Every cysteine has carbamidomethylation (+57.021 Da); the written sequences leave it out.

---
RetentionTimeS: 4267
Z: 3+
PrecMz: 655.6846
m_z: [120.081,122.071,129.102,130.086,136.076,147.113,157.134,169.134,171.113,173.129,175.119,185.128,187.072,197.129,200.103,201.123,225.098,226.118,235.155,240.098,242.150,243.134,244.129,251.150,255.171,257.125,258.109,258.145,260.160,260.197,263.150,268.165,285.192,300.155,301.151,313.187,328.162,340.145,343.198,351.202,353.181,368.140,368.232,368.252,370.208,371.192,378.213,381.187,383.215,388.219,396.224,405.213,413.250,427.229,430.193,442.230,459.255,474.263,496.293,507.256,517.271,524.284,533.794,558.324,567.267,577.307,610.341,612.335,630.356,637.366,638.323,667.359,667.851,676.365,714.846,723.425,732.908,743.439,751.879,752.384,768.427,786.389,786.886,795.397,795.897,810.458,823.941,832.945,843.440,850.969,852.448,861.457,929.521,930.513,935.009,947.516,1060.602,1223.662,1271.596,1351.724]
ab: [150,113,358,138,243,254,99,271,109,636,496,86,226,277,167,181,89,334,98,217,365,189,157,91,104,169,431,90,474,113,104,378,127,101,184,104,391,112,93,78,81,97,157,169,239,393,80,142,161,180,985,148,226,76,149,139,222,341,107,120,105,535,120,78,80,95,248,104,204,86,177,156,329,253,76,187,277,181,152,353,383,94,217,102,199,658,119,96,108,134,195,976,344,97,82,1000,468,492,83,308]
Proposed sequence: [Carbamyl]-SIGEAIQYLHSINIAHR
Confidence in the match: 99%
Modifications: carbamylation on the N-terminus; Elemental formula: C86H137N27O26; Mass error: +4.7 ppm; Explained intensity: 44%; Cleavages seen: 13 of 16; Organism: Homo sapiens; Neutral mass: 1964.032 Da; Residues the ladder does not order: S1-I2, N13-I14, A15-H16
What each peak is: 136.076: Imm-Y; 175.119: y1; 226.118: b2-18; 240.098: internal GEA-18; 244.129: b2; 258.109: internal GEA; 300.155: internal IGE; 301.151: b3; 313.187: internal AIQ; 371.192: internal IGEA; 383.215: y3; 405.213: internal IQY; 430.193: b4; 442.230: internal EAIQ; 474.263: y8^2; 610.341: y5; 612.335: y10^2; 667.359: y11-18^2; 667.851: y11-17^2; 676.365: y11^2; 723.425: y6; 732.908: y12^2; 768.427: y13^2; 810.458: y7; 823.941: y14-18^2; 832.945: y14^2; 852.448: y15-18^2; 861.457: y15^2; 947.516: y8; 1060.602: y9; 1223.662: y10; 1351.724: y11

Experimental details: The sample originates from Homo sapiens. Conditions of this sample: clinical group: histologically normal; time: adult; material: natural killer cells; extract: basic reversed-phase peptide fractionation; method: basic reversed-phase fractionation, LTQ Orbitrap Elite; fraction: 04. Digest: trypsin. Fragmentation = HCD.